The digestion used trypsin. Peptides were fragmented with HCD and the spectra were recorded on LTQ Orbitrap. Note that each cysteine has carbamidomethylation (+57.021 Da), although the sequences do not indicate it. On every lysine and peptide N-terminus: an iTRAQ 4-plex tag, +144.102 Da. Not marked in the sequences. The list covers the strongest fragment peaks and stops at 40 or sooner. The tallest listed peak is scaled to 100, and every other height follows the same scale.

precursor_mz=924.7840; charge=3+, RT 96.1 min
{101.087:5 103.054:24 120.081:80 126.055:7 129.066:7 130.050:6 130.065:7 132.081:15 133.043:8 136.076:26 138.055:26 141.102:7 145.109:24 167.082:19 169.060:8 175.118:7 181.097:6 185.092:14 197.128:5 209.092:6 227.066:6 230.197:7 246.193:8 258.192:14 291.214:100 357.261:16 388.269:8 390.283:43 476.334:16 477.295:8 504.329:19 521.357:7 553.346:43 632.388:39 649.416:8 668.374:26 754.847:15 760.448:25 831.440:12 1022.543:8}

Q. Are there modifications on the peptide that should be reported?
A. Modifications to report: none.

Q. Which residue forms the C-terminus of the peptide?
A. That is lysine (K).

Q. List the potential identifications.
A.
#1 LVFQQFDLEPSEGCFYDYVK	almost certain

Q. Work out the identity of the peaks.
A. 120.08 -> Imm-F, 133.04 -> Imm-C(cam), 136.08 -> Imm-Y, 145.11 -> intact tag, 167.08 -> internal PS-H2O, 185.09 -> internal PS, 230.20 -> a1, 258.19 -> b1, 291.21 -> y1, 357.26 -> b2, 390.28 -> y2, 476.33 -> a3, 504.33 -> b3, 553.35 -> y3, 632.39 -> b4, 668.37 -> y4, 754.85 -> y11++, 760.45 -> b5, 831.44 -> y5, 1022.54 -> b7

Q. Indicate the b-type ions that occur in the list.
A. b1, b2, b3, b4, b5 and b7.